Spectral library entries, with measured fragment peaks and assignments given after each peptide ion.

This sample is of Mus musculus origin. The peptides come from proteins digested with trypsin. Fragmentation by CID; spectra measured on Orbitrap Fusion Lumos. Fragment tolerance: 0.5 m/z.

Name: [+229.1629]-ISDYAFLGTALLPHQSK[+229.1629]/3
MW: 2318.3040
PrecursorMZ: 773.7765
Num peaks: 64
369.94 9
376.28 11 y1+
413.35 26 y5++
433.34 7
463.33 15 y2+
520.39 21 b7++
521.52 5
548.65 8
590.18 20
591.05 39
599.26 9 b9++
626.05 100 b10-H2O++
635.21 6
673.42 8
683.28 9
691.46 15 b11++
725.11 6
728.40 10 y4+
730.05 7
731.01 6
737.38 38
744.44 6
746.34 10
748.59 6
749.58 6
751.30 8
753.20 12
754.16 6
756.20 15
757.84 15
759.00 10
759.83 6
761.13 5
761.78 9
762.64 20
765.00 8
767.61 6
779.21 6
798.44 5
807.37 6 y5-H2O+
819.10 9
824.32 6
825.42 78 y5+
826.53 40 y5+ M+1
844.27 7
848.42 6
865.44 6 b14++
888.14 8 y14++
896.61 6
900.10 6
900.95 8
926.28 14
927.43 19
929.64 15
936.17 8
938.51 9 y6+
973.07 21
1009.06 6
1039.65 6 b7+
1042.43 5
1051.65 6 y7+
1382.76 7
1494.91 7 b12+
1495.84 11
Assignment confidence: 0.99

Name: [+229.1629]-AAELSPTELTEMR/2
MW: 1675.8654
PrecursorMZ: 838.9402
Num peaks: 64
301.28 28 b1+
306.12 23 y2+
344.33 18 a2+
372.23 46 b2+
376.27 15
439.27 17
473.44 20
501.28 70 b3+
536.32 29 y4+
612.81 15
614.32 46 b4+
637.29 15
638.32 13
643.92 27
649.30 38 y5+
656.45 13
673.30 14 a5+
676.75 13
683.36 15 b5-H2O+
700.22 34
701.32 97 b5+
715.04 13
749.76 42
760.94 13
771.05 15
805.19 19
806.82 24
809.01 17
811.61 16
813.83 16
816.19 15
817.11 55
817.73 48
818.46 55
820.73 46
822.36 28
823.23 21
824.00 47
826.89 24
827.78 20
829.88 100 precursor-H2O++
858.34 28
859.31 36
913.25 23
954.85 14
976.46 78 y8+
977.50 14 y8+ M+1
989.37 12
990.17 37
1022.63 19
1028.39 33 b8+
1063.46 51 y9+
1141.66 27 b9+
1176.57 49 y10+
1305.46 19
1371.88 57
1376.64 31 y12+
1377.37 15
1447.74 17
1518.89 28
1519.86 56
1520.95 16
1521.95 22
1522.81 16
Assignment confidence: 0.99

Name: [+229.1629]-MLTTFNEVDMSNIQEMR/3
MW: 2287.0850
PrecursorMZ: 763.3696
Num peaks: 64
244.11 3
306.19 9 y2+
435.22 25 y3+
474.28 6 b2+
504.65 3 y8++
525.09 10
533.78 57 b7++
545.01 3
546.04 3
563.23 38 y4+
574.80 13 b8-H2O++ or b8-NH3++
583.41 34 b8++
602.95 3
611.67 7 y10++
632.04 9 b9-H2O++
640.82 20 b9++
658.20 7
675.35 3
676.24 21
697.49 6 b10-H2O++
706.24 19 b10++
733.43 4 y12++
735.95 3
738.39 3
740.74 9 b11-H2O++
742.56 4
745.34 8
747.67 9
749.74 26 b11++
751.63 30
754.39 6
773.16 3
790.26 20 y6+
791.39 4 y6+ M+1
797.99 6
823.28 18 b5+
845.29 3
849.35 3
854.39 5 b13-H2O++
860.27 4 y7-NH3+
863.37 100 b13++
864.30 5
877.30 32 y7+
878.27 4 y7+ M+1
918.76 5
927.22 5
927.90 3
937.31 7 b6+
983.39 3
991.92 41 b15++
1008.28 11 y8+
1057.59 20 b16++
1066.49 17 b7+
1067.35 3 b7+ M+1
1105.31 5 y9-H2O+
1106.25 8
1123.58 34 y9+
1165.58 10 b8+
1166.51 3 b8+ M+1
1205.65 3
1222.60 6 y10+
1280.54 10 b9+
1411.83 6 b10+
1725.85 3 b13+
Assignment confidence: 0.99